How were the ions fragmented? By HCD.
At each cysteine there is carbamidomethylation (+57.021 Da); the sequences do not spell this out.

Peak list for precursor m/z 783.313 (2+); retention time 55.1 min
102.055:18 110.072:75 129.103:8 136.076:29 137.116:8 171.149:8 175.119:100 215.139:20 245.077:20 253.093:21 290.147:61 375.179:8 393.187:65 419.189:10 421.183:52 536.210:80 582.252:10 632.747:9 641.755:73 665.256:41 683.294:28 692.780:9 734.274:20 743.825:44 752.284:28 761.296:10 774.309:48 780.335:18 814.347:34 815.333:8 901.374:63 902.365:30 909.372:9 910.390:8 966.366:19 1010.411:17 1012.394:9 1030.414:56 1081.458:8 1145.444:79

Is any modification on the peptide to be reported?
Yes, list cyclisation to pyroglutamate on the N-terminus.

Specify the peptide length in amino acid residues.
Peptide length = 13 residues.

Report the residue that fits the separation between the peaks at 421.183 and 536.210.
Between the peaks lies a gap of 115.027, matching aspartate (D), for which the residue mass is 115.027.

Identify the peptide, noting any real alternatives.
[-17.0265]-QATHDESMTYEDR, 99%

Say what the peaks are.
175.119 y1, 290.147 y2, 419.189 y3, 582.252 y4, 683.294 y5, 814.347 y6, 901.374 y7, 1030.414 y8, 1145.444 y9, 641.755 y10^2, 421.183 b4, 536.210 b5, 665.256 b6, 752.284 b7, 632.747 y10-H2O^2, 734.274 b7-H2O, 966.366 b9-H2O, 393.187 a4, 774.309 parent-H2O^2, 245.077 internal DE, 253.093 internal HD, 102.055 immonium E, 110.072 immonium H, 136.076 immonium Y

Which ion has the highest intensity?
Peak m/z 175.119 -> y1: the last residue (R), charge 1+.

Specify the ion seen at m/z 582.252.
The ion at m/z 582.252 is y4, corresponding to the last 4 residues (YEDR), charge 1+.

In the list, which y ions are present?
y1, y2, y3, y4, y5, y6, y7, y8, y9 and y10.